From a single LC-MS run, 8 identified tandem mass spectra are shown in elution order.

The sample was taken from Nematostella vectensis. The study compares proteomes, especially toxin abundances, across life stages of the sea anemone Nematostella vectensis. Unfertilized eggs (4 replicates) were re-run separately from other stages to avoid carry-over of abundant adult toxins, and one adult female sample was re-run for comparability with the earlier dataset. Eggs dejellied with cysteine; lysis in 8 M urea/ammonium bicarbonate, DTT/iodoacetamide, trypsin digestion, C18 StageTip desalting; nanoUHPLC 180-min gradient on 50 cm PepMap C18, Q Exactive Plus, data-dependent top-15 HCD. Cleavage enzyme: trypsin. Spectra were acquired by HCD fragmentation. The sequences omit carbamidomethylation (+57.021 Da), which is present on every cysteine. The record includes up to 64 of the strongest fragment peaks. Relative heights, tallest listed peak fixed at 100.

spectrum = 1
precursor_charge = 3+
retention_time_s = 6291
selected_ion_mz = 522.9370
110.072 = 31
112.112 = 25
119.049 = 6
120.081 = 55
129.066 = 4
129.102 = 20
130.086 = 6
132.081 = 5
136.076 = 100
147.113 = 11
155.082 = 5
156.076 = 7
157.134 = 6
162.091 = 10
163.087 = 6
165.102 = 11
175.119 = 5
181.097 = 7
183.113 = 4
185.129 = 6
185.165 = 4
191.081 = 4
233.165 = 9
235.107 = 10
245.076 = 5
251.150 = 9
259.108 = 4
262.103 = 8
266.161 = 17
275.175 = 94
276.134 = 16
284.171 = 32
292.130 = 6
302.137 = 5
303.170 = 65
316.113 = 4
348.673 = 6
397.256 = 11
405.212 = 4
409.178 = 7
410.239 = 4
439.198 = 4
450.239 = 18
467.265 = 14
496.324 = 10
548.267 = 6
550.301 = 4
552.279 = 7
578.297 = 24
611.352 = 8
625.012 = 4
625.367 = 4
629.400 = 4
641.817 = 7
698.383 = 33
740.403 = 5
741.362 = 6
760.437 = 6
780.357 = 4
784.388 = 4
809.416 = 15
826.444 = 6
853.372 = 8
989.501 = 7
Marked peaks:
* 147.113 = y1 +K
* 284.171 = y2 +H
* 397.256 = y3 +I
* 496.324 = y4 +V
* 611.352 = y5 +D
* 698.383 = y6 +S
* 826.444 = y7 +Q
* 989.501 = y8 +Y
* 303.170 = b2 +(+26.02)-YI
* 450.239 = b3 +F
* 578.297 = b4 +Q
* 741.362 = b5 +Y
* 129.102 = y1-18
* 130.086 = y1-17
* 266.161 = y2-18
* 809.416 = y7-17
* 405.212 = y7-17^2
* 162.091 = a1
* 275.175 = a2
* 550.301 = a4
* 251.150 = internal IH
* 276.134 = internal FQ
* 292.130 = internal QY
* 302.137 = internal SDV
* 439.198 = internal FQY
* 552.279 = internal IFQY
* 110.072 = Imm-H
* 120.081 = Imm-F
* 136.076 = Imm-Y
Assignment: (+26.02)-YIFQYQSDVIHK, fairly high
Calculated monoisotopic mass: 1565.7878 Da | Mass error: +0.9 ppm | Protein match: Vitellogenin (NEMVEDRAFT_v1g205229, A7S177) | Taxon: Nematostella vectensis

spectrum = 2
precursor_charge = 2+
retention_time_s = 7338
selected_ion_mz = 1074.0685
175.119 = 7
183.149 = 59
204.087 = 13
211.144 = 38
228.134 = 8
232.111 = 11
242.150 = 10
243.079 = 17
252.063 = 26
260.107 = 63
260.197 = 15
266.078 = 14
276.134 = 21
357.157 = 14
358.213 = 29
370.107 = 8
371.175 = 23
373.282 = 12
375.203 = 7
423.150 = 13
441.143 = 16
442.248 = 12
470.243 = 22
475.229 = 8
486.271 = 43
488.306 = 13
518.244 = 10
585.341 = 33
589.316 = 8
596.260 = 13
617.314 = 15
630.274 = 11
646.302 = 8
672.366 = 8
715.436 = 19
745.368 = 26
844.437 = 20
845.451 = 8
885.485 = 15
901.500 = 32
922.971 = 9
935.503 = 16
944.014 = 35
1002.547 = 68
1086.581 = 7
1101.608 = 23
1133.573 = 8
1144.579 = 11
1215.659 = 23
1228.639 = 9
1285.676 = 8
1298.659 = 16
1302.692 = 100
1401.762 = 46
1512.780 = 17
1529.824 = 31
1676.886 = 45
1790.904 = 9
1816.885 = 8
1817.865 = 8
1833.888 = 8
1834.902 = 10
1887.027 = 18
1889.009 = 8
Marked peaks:
* 260.197 = y2 +LK
* 373.282 = y3 +L
* 488.306 = y4 +D
* 715.436 = y6 +NL
* 901.500 = y8 +GE
* 1002.547 = y9 +T
* 1101.608 = y10 +V
* 1215.659 = y11 +N
* 1302.692 = y12 +S
* 1401.762 = y13 +V
* 1529.824 = y14 +Q
* 1676.886 = y15 +F
* 1887.027 = y17 +PI
* 944.014 = y17^2
* 260.107 = b2 +VC
* 357.157 = b3 +P
* 470.243 = b4 +I
* 617.314 = b5 +F
* 745.368 = b6 +Q
* 844.437 = b7 +V
* 1144.579 = b10 +SNV
* 1512.780 = y14-17
* 935.503 = y17-17^2
* 232.111 = a2
* 442.248 = a4
* 589.316 = a5
* 183.149 = internal PI-28
* 211.144 = internal PI
* 228.134 = internal QV
* 276.134 = internal FQ
* 358.213 = internal PIF
* 371.175 = internal CPI
* 375.203 = internal FQV
* 486.271 = internal PIFQ
* 518.244 = internal CPIF
* 585.341 = internal PIFQV
Assignment: VCPIFQVSNVTGENLDLLK at M+1, high
Calculated monoisotopic mass: 2145.1140 Da | Protein match: GTP-binding protein 1 (NEMVEDRAFT_v1g188687, A7SDY7) | Taxon: Nematostella vectensis

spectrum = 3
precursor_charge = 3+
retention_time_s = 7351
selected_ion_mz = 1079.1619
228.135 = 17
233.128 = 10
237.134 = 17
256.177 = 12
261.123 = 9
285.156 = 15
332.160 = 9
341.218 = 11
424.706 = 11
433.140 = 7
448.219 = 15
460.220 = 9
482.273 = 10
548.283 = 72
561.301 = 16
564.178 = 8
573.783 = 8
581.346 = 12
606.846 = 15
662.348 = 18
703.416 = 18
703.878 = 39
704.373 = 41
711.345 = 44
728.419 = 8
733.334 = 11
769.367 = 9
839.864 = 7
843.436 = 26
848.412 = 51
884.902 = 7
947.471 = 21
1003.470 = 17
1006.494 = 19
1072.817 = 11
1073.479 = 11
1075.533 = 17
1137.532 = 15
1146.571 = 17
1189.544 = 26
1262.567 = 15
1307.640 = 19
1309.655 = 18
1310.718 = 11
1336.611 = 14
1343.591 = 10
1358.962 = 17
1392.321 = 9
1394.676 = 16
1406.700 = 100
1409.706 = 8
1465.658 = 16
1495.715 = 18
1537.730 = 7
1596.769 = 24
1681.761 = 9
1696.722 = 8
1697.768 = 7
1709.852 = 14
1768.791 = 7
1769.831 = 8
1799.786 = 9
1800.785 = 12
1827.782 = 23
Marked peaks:
* 548.283 = y4
* 711.345 = y5 +Y
* 848.412 = y6 +H
* 424.706 = y6^2
* 947.471 = y7 +V
* 1075.533 = y8 +Q
* 1146.571 = y9 +A
* 573.783 = y9^2
* 1309.655 = y10 +Y
* 1406.700 = y11 +P
* 1537.730 = y12 +M
* 769.367 = y12^2
* 1681.761 = y14 +GS
* 1768.791 = y15 +S
* 884.902 = y15^2
* 256.177 = b2 +RV
* 482.273 = b4 +PE
* 581.346 = b5 +V
* 728.419 = b6 +F
* 843.436 = b7 +D
* 1003.470 = b8 +C
* 1189.544 = b9 +W
* 1336.611 = b10 +F
* 1465.658 = b11 +E
* 733.334 = b11^2
* 1696.722 = b14 +SGS
* 1827.782 = b15 +M
* 1343.591 = b22^2
* 233.128 = b4-17^2
* 839.864 = b14-18^2
* 1799.786 = a15
* 1072.817 = parent-17^3
* 228.135 = internal QV
* 237.134 = internal VH
* 261.123 = internal PY
* 332.160 = internal PYA
* 460.220 = internal PYAQ
* 1800.785 = a15 iso1
Assignment: RVPEVFDCWFESGSMPYAQVHYPFER at M+2, high
Calculated monoisotopic mass: 3232.4535 Da | Protein match: Isoleucine--tRNA ligase, cytoplasmic (NEMVEDRAFT_v1g168885, A7SCA3) | Taxon: Nematostella vectensis

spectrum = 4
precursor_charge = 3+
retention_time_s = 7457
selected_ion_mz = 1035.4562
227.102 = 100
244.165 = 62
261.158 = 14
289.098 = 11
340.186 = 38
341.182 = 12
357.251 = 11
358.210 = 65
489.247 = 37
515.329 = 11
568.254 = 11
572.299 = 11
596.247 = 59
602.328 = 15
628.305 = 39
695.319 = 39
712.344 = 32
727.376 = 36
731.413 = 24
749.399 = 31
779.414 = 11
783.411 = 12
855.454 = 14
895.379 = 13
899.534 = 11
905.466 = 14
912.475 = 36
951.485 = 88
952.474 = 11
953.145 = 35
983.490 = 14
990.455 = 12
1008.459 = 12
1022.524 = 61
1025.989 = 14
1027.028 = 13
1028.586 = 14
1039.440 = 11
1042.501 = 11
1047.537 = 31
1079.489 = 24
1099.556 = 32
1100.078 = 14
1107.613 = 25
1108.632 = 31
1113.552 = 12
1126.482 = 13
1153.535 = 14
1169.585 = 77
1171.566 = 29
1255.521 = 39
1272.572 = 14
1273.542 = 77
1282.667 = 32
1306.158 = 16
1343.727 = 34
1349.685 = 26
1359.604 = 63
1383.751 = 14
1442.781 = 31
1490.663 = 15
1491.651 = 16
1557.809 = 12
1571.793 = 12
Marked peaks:
* 244.165 = y2 +PK
* 358.210 = y3 +N
* 489.247 = y4 +M
* 602.328 = y5 +L
* 749.399 = y6 +F
* 912.475 = y7 +Y
* 983.490 = y8 +A
* 1272.572 = y10 +CE
* 1359.604 = y11 +S
* 1490.663 = y12 +M
* 712.344 = b6
* 1273.542 = b11
* 341.182 = y3-17
* 596.247 = b5-17
* 695.319 = b6-17
* 1039.440 = b9-18
* 1126.482 = b10-18
* 1255.521 = b11-18
* 340.186 = internal PEL
Assignment: QPCQVVTEDSEPELMSCEAYFLMNPK at M+2, fairly high
Calculated monoisotopic mass: 3101.3490 Da | Protein match: Gamma-glutamylcyclotransferase family protein (NEMVEDRAFT_v1g247277, A7STA6) | Taxon: Nematostella vectensis

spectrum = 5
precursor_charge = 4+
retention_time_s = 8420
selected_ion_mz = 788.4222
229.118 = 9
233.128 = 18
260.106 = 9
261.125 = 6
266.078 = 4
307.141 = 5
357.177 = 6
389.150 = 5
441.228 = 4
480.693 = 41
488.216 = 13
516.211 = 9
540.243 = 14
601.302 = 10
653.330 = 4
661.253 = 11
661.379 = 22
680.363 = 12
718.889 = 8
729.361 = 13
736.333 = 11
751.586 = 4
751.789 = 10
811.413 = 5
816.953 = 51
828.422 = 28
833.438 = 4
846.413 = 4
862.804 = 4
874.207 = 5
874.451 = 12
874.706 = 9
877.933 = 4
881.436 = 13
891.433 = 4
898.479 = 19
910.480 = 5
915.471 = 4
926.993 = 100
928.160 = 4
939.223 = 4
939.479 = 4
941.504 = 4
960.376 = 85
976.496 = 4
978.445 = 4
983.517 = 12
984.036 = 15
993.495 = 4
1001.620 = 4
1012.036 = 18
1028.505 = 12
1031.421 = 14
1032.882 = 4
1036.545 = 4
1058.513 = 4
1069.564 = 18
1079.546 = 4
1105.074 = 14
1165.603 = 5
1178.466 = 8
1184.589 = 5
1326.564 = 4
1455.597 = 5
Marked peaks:
* 661.379 = y10^2
* 718.889 = y11^2 +D
* 816.953 = y13^2 +PV
* 898.479 = y14^2 +Y
* 926.993 = y15^2 +G
* 1012.036 = y17^2 +GI
* 1069.564 = y18^2 +D
* 1105.074 = y19^2 +A
* 260.106 = b2 +MQ
* 389.150 = b3 +E
* 488.216 = b4 +V
* 601.302 = b5 +L
* 729.361 = b6 +Q
* 828.422 = b7 +V
* 941.504 = b8 +L
* 1184.589 = b11 +ADG
* 811.413 = b7-17
* 229.118 = internal EV
* 233.128 = internal YP-28
* 261.125 = internal YP
* 357.177 = internal QEV
Assignment: MQEVLQVLADGIGYPVDQIRPWPLQQR at M+1, high
Calculated monoisotopic mass: 3148.6492 Da | Protein match: Ubiquitin carboxyl-terminal hydrolase 7 (NEMVEDRAFT_v1g172482, A7SNG8) | Taxon: Nematostella vectensis

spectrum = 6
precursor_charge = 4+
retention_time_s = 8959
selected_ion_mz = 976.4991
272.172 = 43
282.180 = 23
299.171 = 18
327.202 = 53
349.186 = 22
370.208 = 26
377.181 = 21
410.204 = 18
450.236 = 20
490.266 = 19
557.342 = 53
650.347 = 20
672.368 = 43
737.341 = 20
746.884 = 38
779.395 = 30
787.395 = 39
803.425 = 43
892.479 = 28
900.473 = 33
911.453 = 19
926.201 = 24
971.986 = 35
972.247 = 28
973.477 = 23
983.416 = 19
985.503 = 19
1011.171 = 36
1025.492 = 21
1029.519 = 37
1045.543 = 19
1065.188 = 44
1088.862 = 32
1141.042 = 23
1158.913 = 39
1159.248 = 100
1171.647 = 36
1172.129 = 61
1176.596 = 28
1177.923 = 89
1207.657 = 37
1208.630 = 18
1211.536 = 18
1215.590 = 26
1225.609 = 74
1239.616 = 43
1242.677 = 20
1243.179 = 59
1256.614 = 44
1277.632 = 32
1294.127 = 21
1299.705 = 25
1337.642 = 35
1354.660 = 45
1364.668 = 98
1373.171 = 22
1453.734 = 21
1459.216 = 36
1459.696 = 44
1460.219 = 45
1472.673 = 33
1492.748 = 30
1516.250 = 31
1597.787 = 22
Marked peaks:
* 272.172 = y2 +PR
* 557.342 = y5 +ATL
* 672.368 = y6 +D
* 787.395 = y7 +D
* 900.473 = y8 +L
* 1029.519 = y9 +E
* 1176.596 = y10 +F
* 1277.632 = y11 +T
* 1364.668 = y12 +S
* 1492.748 = y13 +K
* 746.884 = y13^2
* 803.425 = y14^2 +I
* 1025.492 = y18^2
* 1225.609 = y22^2
* 1294.127 = y23^2 +H
* 1337.642 = y24^2 +S
* 1373.171 = y25^2 +A
* 1459.216 = y27^2 +TA
* 1065.188 = y29^3 +YL
* 1088.862 = y30^3 +A
* 1158.913 = y32^3 +PL
* 1177.923 = y33^3 +G
* 1239.616 = y35^3 +GQ
* 370.208 = b4
* 410.204 = b5-17
* 1354.660 = b27-17^2
* 282.180 = internal PLA
* 299.171 = internal LGQ
* 1159.248 = y32^3 iso1
Assignment: ALGQGPLAYLTAASHGLTEEAEDIKSTFELDDATLPR at M+2, high
Calculated monoisotopic mass: 3899.9429 Da

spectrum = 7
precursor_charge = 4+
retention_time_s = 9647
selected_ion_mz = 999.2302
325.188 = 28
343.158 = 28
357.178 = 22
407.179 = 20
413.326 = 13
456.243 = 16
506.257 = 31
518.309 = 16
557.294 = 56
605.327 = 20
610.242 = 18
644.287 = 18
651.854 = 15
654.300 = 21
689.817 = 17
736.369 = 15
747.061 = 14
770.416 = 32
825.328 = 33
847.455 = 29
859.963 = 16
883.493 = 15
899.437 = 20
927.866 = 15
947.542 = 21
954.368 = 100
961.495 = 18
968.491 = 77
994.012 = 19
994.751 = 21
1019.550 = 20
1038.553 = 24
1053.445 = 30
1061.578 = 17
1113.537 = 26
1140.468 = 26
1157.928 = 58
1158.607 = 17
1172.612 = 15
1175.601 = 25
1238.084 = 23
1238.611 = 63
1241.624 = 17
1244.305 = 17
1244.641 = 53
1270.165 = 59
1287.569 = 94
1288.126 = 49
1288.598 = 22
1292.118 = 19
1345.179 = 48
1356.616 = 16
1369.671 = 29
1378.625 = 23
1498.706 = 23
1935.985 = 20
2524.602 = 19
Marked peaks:
* 506.257 = y5
* 605.327 = y6 +V
* 736.369 = y7 +M
* 899.437 = y8 +Y
* 557.294 = y10^2 +IT
* 1241.624 = y11 +Q
* 1369.671 = y13 +GA
* 1498.706 = y14 +E
* 1935.985 = y18
* 968.491 = y18^2
* 654.300 = b11^2
* 1378.625 = b12 +A
* 689.817 = b12^2
* 325.188 = internal PLN
* 357.178 = internal NLE
Assignment: MHTPNAFFFVDAMSSFGAVPLNLEGAQITYMVSSANK at M+1, fairly high
Calculated monoisotopic mass: 3991.8947 Da | Protein match: Alanine--glyoxylate aminotransferase (NEMVEDRAFT_v1g170730, A7SHM7) | Taxon: Nematostella vectensis

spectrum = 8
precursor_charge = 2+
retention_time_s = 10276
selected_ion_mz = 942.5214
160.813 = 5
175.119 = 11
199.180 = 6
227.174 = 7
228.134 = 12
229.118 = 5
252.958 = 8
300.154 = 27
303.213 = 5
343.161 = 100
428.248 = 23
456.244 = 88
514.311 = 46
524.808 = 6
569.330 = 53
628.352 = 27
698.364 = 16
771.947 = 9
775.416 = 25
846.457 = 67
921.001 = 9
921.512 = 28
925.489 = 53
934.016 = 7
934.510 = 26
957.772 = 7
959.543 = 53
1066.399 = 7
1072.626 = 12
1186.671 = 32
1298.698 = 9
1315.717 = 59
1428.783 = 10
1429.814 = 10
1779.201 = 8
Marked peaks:
* 175.119 = y1 +R
* 303.213 = y2 +K
* 514.311 = y4 +PN
* 628.352 = y5 +N
* 775.416 = y6 +F
* 846.457 = y7 +A
* 959.543 = y8 +L
* 1072.626 = y9 +L
* 1186.671 = y10 +N
* 1315.717 = y11 +E
* 1428.783 = y12 +I
* 228.134 = b2 +(+43.01)-AL
* 343.161 = b3 +D
* 456.244 = b4 +L
* 569.330 = b5 +I
* 698.364 = b6 +E
* 925.489 = b8 +NL
* 1298.698 = y11-17
* 428.248 = a4
* 934.016 = parent-17^2
* 199.180 = internal LI-28
* 227.174 = internal LI
* 229.118 = internal LD
Assignment: (+43.01)-ALDLIENLLAFNPNKR, fairly high
Calculated monoisotopic mass: 1883.0265 Da | Mass error: +0.9 ppm | Protein match: Mitogen-activated protein kinase (NEMVEDRAFT_v1g116697, A7SFQ0) | Taxon: Nematostella vectensis